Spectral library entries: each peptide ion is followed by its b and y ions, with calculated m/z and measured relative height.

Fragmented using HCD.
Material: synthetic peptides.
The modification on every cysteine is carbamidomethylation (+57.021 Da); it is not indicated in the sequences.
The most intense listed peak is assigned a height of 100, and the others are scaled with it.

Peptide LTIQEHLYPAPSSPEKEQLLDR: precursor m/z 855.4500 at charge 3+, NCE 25
175.119(31) "y1",
215.139(18) "b2",
290.146(5) "y2",
403.230(6) "y3",
451.259(11) "y7^2",
456.282(9) "b4",
499.769(5) "b8^2",
516.314(5) "y4",
548.295(5) "b9^2",
564.306(60) "y9^2",
583.814(7) "b10^2",
585.324(10) "b5",
607.822(24) "y10^2",
632.340(3) "b11^2",
644.373(9) "y5",
699.865(93) "y12^2",
719.372(3) "b13^2",
722.383(24) "b6",
735.383(7) "y13^2",
773.415(19) "y6",
783.910(100) "y14^2",
835.467(43) "b7",
865.441(80) "y15^2",
901.510(9) "y7",
921.983(32) "y16^2",
960.989(5) "b17^2",
990.513(50) "y17^2",
998.531(46) "b8",
1055.034(26) "y18^2",
1119.063(12) "y19^2",
1127.605(29) "y9",
1166.620(33) "b10",
1175.605(8) "y20^2",
1195.616(11) "b21^2",
1214.638(6) "y10",
1226.129(3) "y21^2",
1301.670(7) "y11",
1398.722(15) "y12",
1437.737(6) "b13",
1566.812(6) "y14"

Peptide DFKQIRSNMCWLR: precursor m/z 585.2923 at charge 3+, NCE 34
175.119(28) "y1",
263.103(3) "b2",
288.203(5) "y2",
391.198(1) "b3",
394.724(1) "b6^2",
474.282(6) "y3",
495.262(2) "b8^2",
519.256(3) "b4",
560.782(1) "b9^2",
561.768(11) "y8^2",
618.310(34) "y9^2",
632.340(1) "b5",
634.313(11) "y4",
682.340(100) "y10^2",
733.837(1) "b11^2",
746.387(61) "y11^2",
765.353(3) "y5",
819.921(3) "y12^2",
966.428(3) "y7"

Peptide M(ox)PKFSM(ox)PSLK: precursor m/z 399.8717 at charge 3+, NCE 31
147.113(45) "y1",
222.644(16) "y4^2",
245.095(3) "b2",
260.197(26) "y2",
304.149(1) "b5^2",
347.229(28) "y3",
444.282(100) "y4",
477.260(5) "y8^2",
520.259(1) "b4",
525.786(6) "y9^2",
591.317(1) "y5",
607.291(11) "b5",
678.349(5) "y6",
825.417(9) "y7"